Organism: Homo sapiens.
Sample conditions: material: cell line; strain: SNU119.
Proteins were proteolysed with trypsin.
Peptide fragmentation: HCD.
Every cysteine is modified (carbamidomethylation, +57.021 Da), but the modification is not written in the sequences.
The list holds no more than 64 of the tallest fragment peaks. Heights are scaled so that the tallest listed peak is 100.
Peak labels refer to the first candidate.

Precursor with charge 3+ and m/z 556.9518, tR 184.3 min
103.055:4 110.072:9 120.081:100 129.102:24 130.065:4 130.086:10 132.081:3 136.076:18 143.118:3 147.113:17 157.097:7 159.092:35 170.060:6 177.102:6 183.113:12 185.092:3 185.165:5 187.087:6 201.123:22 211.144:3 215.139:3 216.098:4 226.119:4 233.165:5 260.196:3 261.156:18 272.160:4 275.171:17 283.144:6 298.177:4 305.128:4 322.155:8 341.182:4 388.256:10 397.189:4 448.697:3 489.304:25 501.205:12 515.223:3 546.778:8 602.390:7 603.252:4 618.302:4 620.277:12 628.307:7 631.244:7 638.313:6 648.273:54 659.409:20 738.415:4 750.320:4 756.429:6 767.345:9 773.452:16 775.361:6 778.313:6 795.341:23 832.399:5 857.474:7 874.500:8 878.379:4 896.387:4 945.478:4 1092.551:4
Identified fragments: y1 +K at 147.113, y3 +GA at 275.171, y4 +L at 388.256, y5 +T at 489.304, y6 +L at 602.390, y7 +G at 659.409, y8 +N at 773.452, y9 +T at 874.500, b4 at 501.205, b5 +F at 648.273, b6 +F at 795.341, b7 +T at 896.387, b7^2 at 448.697, y1-18 at 129.102, y1-17 at 130.086, y2-17 at 201.123, y8-17 at 756.429, y9-17 at 857.474, b5-17 at 631.244, b6-17 at 778.313, b7-18 at 878.379, a5 at 620.277, a6 at 767.345, internal LT at 215.139, internal TN at 216.098, internal GLT at 272.160, immonium F at 120.081
Matches: {"[+43.0058]-DREGFFTNGLTLGAK": "99%"}
PTMs: carbamylation on the N-terminus; Matched intensity: 64%; Protein's organism: Homo sapiens; Stretches of unproven order: D1-G4, G13-A14